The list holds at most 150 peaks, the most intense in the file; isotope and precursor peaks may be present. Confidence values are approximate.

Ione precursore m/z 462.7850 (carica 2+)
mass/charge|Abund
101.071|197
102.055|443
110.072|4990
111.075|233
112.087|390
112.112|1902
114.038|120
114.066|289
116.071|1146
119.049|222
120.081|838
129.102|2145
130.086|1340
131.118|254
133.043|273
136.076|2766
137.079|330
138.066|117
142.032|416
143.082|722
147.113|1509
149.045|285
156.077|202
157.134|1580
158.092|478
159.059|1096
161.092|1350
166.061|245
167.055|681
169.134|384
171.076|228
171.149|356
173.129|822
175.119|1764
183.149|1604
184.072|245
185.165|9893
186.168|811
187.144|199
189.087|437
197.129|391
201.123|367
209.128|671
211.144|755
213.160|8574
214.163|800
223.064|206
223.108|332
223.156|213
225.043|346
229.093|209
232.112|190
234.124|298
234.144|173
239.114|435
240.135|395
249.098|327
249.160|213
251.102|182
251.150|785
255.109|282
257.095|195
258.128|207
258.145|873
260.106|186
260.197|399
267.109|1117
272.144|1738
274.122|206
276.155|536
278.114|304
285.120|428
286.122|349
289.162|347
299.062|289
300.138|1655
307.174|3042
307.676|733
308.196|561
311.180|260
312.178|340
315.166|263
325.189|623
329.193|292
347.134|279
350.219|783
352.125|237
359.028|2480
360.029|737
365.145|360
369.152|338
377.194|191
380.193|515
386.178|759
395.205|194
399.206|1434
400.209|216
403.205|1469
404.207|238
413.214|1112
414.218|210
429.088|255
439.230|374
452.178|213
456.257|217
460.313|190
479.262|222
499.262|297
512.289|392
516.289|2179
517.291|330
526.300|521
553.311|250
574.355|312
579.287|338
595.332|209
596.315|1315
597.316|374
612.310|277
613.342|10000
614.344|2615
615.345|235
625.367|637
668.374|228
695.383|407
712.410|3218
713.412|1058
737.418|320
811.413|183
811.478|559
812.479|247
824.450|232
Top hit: IVVPLNNR (confidence 99%)
Mods: none; Precursor error: +0.2 ppm; Backbone bonds with an ion: 7 of 7; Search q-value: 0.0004; Protein: Joining chain of multimeric IgA and IgM (Jchain, G3V6G1); Residues: 61-68; Precursor neutral mass: 923.555 Da
Peak labels: 175.119 is y1, 289.162 is y2, 403.205 is y3, 516.289 is y4, 613.342 is y5, 307.174 is y5(2+), 712.410 is y6, 811.478 is y7, 213.160 is b2, 158.092 is y1-NH3, 386.178 is y3-NH3, 499.262 is y4-NH3, 596.315 is y5-NH3, 695.383 is y6-NH3, 185.165 is a2, 169.134 is internal VP-CO, 183.149 is internal PL-CO, 197.129 is internal VP, 211.144 is internal PL, 229.093 is internal NN, 325.189 is internal PLN, 439.230 is internal PLNN, 112.087 is immonium R-NH3, 186.168 is a2 M+1, 214.163 is b2 M+1, 307.676 is y5(2+) M+1, 404.207 is y3 M+1, 517.291 is y4 M+1, 597.316 is y5-NH3 M+1, 614.344 is y5 M+1, 615.345 is y5 M+2, 713.412 is y6 M+1, 812.479 is y7 M+1

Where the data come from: Sample source (organism): Rattus norvegicus. Scent marks, urine or clitoral gland extracts diluted in 25 mM ammonium bicarbonate, in-solution trypsin digestion; nanoLC C18 (50 cm) 3-40% acetonitrile gradient, Q Exactive or Q Exactive HF, DDA top-10 HCD, label-free quantification. Recorded for this sample: method: nanoLC-MS/MS, data-dependent acquisition, label-free. enzyme=trypsin.